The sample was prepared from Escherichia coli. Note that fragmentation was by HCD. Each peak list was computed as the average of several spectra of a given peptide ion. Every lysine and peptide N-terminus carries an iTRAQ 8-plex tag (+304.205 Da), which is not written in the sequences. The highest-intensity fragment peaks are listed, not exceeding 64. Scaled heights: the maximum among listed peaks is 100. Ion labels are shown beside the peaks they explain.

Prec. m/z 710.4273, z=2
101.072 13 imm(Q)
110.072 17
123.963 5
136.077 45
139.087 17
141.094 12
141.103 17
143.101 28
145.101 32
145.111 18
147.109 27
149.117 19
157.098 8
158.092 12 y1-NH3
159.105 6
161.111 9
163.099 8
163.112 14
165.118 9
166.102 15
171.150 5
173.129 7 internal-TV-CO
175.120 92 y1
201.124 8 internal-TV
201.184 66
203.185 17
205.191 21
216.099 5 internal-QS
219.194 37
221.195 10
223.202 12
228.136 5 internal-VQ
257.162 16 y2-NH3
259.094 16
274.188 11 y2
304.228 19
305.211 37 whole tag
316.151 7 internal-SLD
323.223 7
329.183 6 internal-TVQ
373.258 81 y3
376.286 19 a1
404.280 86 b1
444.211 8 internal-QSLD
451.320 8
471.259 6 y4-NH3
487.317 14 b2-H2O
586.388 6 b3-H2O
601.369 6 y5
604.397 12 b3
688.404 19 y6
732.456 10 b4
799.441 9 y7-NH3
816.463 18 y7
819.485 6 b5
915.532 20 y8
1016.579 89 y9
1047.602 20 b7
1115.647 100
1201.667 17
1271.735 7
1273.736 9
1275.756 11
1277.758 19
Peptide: VTVQSLDVVR 0.99
Mods: only the fixed ones | Elemental formula: C55[13C]7H110N17[15N]O19 | Backbone bonds with an ion: 8 of 9 | Source protein: Large ribosomal subunit protein uL3 (rplC, P60438) | Position in protein: 170-179 | Taxon: Escherichia coli